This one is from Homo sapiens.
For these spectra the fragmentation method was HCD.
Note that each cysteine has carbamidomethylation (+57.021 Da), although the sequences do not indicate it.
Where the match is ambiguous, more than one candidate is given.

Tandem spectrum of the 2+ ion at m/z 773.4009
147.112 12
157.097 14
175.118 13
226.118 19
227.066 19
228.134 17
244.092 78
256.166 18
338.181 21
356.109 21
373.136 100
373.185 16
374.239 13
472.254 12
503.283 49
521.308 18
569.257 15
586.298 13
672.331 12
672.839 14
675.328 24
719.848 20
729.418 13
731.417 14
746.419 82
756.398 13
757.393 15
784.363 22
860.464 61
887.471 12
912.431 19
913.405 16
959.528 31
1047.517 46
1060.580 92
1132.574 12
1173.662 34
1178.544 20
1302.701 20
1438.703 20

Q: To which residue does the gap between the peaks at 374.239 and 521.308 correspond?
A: Between the peaks lies a gap of 147.069, matching phenylalanine (F), for which the residue mass is 147.068.

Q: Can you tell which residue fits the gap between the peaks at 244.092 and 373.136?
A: Taking the difference yields 129.044, in agreement with glutamate (E), residue mass 129.043.

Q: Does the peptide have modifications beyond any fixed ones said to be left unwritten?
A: Negative.

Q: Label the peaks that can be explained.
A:
y_1 +K: 147.112
y_3 +VQ: 374.239
y_4 +F: 521.308
y_6 +PQ: 746.419
y_7 +N: 860.464
y_8 +V: 959.528
y_9 +T: 1060.580
y_10 +I: 1173.662
y_11 +E: 1302.701
b_2 +DQ: 244.092
b_3 +E: 373.136
b_2-NH3: 227.066
b_3-NH3: 356.109
b_5-H2O: 569.257
int(PQ): 226.118
int(VQ): 228.134
int(PQF): 373.185
int(PQFV): 472.254

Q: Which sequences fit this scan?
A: DQEITVNPQFVQK [99%]